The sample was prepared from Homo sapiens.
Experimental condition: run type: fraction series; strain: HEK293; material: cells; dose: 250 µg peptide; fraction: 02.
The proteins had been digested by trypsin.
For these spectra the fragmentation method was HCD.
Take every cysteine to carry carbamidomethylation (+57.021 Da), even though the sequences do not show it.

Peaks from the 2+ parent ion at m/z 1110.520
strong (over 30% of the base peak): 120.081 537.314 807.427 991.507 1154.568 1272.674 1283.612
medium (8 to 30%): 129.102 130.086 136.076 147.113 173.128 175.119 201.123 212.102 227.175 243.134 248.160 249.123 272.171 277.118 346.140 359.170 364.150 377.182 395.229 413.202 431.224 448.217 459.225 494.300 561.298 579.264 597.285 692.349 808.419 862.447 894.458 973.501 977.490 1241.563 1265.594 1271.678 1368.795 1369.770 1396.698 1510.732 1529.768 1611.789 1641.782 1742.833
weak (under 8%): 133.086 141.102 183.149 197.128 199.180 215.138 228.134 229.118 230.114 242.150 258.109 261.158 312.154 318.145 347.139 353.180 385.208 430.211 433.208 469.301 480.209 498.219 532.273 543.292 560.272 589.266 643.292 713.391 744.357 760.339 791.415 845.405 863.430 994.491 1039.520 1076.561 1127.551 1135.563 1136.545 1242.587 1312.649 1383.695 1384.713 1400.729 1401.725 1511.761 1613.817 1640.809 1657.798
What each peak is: 147.113: y1; 248.160: y2; 395.229: y3; 494.300: y4; 807.427: y7; 894.458: y8; 991.507: y9; 1154.568: y10; 1283.612: y11; 1396.698: y12; 1510.732: y13; 1611.789: y14; 1742.833: y15; 277.118: b2; 364.150: b3; 129.102: y1-H2O; 130.086: y1-NH3; 973.501: y9-H2O; 1265.594: y11-H2O; 346.140: b3-H2O; 459.225: b4-H2O; 249.123: a2; 173.128: internal SI-CO; 201.123: internal SI; 215.138: internal LE-CO; 228.134: internal NL; 229.118: internal EV; 243.134: internal LE; 347.139: internal MTN; 413.202: internal PSEV; 433.208: internal SIMT; 498.219: internal PSPSE; 560.272: internal PSEVF; 597.285: internal PSPSEV; 120.081: F immonium; 136.076: Y immonium
Sequence: FESIMTNLEYPSPSEVFTK picked at isotope +1
Probability: 0.90
Mods: none; Elemental formula: C101H151N21O33S; Share of listed intensity explained: 53%; Species: Homo sapiens; Order not fixed by the main ion series: F1-E2, P13-E15